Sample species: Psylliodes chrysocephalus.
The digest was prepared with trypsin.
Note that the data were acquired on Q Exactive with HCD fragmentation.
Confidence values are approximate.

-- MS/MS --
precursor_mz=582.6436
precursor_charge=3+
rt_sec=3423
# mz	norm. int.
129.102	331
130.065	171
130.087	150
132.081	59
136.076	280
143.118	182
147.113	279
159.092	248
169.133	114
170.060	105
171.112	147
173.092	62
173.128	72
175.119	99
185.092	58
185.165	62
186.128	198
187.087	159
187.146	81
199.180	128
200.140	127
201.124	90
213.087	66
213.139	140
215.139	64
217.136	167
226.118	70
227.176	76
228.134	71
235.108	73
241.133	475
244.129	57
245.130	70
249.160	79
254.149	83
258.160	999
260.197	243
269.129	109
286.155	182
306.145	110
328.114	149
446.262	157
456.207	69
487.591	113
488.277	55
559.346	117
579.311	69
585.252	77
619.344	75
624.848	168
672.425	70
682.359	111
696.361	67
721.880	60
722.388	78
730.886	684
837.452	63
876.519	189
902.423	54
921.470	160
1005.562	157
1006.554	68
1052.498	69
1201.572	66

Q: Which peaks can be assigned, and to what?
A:
mz,ion
147.11,y1
260.20,y2
446.26,y4
559.35,y5
672.43,y6
876.52,y8
1005.56,y9
624.85,y11^2
682.36,y12^2
730.89,y13^2
487.59,y13^3
286.16,b2
129.10,y1-H2O
130.09,y1-NH3
721.88,y13-H2O^2
258.16,a2
143.12,int(LG-CO)
171.11,int(LG)
185.09,int(PD-CO)
199.18,int(LL-CO)
213.09,int(PD)
227.18,int(LL)
244.13,int(DK)
328.11,int(PDD)
456.21,int(PDDK)
585.25,int(PDDKE)
159.09,imm(W)
722.39,y13-H2O^2+i

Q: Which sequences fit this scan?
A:
- WVPDDKEGFLLGEIK	firm